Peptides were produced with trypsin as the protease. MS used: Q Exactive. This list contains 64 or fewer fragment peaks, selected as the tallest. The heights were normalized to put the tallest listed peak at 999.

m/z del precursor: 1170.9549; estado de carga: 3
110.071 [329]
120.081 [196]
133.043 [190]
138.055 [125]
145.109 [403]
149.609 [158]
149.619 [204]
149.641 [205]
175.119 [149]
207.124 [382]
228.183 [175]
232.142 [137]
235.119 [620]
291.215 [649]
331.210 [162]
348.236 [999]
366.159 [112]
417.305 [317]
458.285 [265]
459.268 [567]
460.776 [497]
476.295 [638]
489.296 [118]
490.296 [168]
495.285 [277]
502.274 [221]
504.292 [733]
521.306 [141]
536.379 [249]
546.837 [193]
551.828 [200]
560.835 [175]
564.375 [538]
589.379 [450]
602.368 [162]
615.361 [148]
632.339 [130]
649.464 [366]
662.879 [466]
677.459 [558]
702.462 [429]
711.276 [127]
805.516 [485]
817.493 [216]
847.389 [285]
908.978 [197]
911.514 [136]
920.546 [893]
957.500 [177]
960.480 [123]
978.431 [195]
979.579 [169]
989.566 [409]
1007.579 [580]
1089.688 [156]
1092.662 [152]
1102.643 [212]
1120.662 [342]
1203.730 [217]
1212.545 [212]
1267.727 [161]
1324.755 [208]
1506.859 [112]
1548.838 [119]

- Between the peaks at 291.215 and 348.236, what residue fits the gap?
  A residue mass of 57.021, that of glycine (G), matches the observed gap of 57.021.

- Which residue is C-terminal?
  Lysine (K)

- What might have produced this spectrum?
  (itraq4)-K(itraq4)FIQDSIFGLC(cam)PHMTEDNK(itraq4)DLIQGK(itraq4)
Reliability: 0.99

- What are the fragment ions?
  291.215 is y1 | 348.236 is y2 | 476.295 is y3 | 589.379 is y4 | 702.462 is y5 | 817.493 is y6 | 1089.688 is y7 | 1203.730 is y8 | 602.368 is y8^2 | 1548.838 is y11 | 908.978 is y13^2 | 957.500 is y14^2 | 417.305 is b1 | 564.375 is b2 | 677.459 is b3 | 805.516 is b4 | 920.546 is b5 | 460.776 is b5^2 | 1007.579 is b6 | 504.292 is b6^2 | 1120.662 is b7 | 560.835 is b7^2 | 1267.727 is b8 | 1324.755 is b9 | 662.879 is b9^2 | 331.210 is y2-NH3 | 458.285 is y3-H2O | 459.268 is y3-NH3 | 989.566 is b6-H2O | 495.285 is b6-H2O^2 | 1102.643 is b7-H2O | 551.828 is b7-H2O^2 | 536.379 is a2 | 649.464 is a3 | 979.579 is a6 | 1092.662 is a7 | 207.124 is internal-PH-CO | 235.119 is internal-PH | 366.159 is internal-PHM | 502.274 is internal-DNK(itraq4) | 615.361 is internal-NK(itraq4)DL | 711.276 is internal-PHMTED | 110.071 is imm(H) | 120.081 is imm(F) | 133.043 is imm(C(cam)) | 145.109 is whole tag

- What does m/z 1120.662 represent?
  m/z 1120.662: b7, the first 7 residues (KFIQDSI), charge 1+.